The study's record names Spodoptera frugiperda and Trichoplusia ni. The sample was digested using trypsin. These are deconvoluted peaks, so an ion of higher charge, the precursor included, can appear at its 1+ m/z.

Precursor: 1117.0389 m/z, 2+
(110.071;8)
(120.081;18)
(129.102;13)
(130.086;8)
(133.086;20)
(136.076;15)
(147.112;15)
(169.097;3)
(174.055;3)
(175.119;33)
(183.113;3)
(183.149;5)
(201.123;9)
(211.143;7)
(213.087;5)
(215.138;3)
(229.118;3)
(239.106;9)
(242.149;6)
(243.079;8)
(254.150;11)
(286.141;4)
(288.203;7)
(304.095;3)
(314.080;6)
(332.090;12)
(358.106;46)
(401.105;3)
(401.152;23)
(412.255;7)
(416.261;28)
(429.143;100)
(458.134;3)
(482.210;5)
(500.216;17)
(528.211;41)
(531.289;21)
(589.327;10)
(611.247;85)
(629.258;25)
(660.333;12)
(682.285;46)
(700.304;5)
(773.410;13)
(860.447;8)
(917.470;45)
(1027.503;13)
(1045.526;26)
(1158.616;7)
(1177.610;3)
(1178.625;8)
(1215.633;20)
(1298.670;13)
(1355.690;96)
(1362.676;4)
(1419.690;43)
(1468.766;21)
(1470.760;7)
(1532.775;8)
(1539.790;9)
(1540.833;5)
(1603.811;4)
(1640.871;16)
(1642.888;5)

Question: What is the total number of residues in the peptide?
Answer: 21 residues.

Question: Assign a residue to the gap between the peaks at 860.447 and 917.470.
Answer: The match is glycine (G): gap 57.023, residue mass 57.021.

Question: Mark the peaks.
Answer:
mz,ion
175.119,y1 +R
288.203,y2 +L
416.261,y3 +Q
531.289,y4 +D
660.333,y5 +E
773.410,y6 +L
860.447,y7 +S
917.470,y8 +G
1045.526,y9 +Q
1158.616,y10 +L
1215.633,y11 +G
243.079,b2-NH3
358.106,b3-NH3
429.143,b4-NH3
528.211,b5-NH3
629.258,b6-NH3
183.113,internal VT-H2O
201.123,internal VT
242.149,internal LQ
286.141,internal DAV

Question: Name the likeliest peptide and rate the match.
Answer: QMDAVTAIGMGLQGSLEDQLR
Conf.: strong, 90%

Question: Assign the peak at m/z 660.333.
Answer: That's y5 at m/z 660.333, in other words the last 5 residues (EDQLR), charge 1+.